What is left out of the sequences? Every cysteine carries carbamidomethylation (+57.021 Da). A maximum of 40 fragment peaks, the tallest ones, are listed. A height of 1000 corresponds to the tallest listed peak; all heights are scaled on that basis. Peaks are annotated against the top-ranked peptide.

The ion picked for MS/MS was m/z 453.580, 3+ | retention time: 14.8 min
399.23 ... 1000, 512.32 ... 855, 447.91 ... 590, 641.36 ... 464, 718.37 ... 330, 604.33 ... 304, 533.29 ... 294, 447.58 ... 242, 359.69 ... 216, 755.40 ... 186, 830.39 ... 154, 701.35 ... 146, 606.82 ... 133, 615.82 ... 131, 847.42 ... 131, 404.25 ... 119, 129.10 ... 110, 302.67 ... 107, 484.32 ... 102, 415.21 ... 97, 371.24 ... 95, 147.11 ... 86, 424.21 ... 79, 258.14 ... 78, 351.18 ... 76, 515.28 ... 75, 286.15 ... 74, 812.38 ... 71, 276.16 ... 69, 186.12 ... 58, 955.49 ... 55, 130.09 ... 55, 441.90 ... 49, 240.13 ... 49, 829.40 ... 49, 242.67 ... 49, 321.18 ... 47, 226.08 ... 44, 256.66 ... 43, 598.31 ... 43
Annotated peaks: 147.11 y1 +K; 276.16 y2 +E; 404.25 y3 +K; 533.29 y4 +E; 604.33 y5 +A; 302.67 y5++; 718.37 y6 +N; 359.69 y6++; 847.42 y7 +E; 424.21 y7++; 286.15 b2 +RE; 399.23 b3 +I; 512.32 b4 +I; 256.66 b4++; 641.36 b5 +E; 321.18 b5++; 755.40 b6 +N; 955.49 b8 +AE; 606.82 b10++ +KE; 129.10 y1-H2O; 130.09 y1-NH3; 258.14 y2-H2O; 515.28 y4-H2O; 701.35 y6-NH3; 351.18 y6-NH3++; 829.40 y7-H2O; 830.39 y7-NH3; 415.21 y7-H2O++; 598.31 b10-NH3++; 371.24 a3; 484.32 a4; 447.58 precursor-H2O+++; 447.91 precursor-NH3+++
Plausible peptides: {"REIIENAEKEK": "99%"}
PTMs: none
Elemental formula: C57H99N17O21

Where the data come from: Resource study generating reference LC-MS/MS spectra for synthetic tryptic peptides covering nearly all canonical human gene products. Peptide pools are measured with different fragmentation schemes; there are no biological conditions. Fragmentation was done with HCD. Source: synthetic peptides.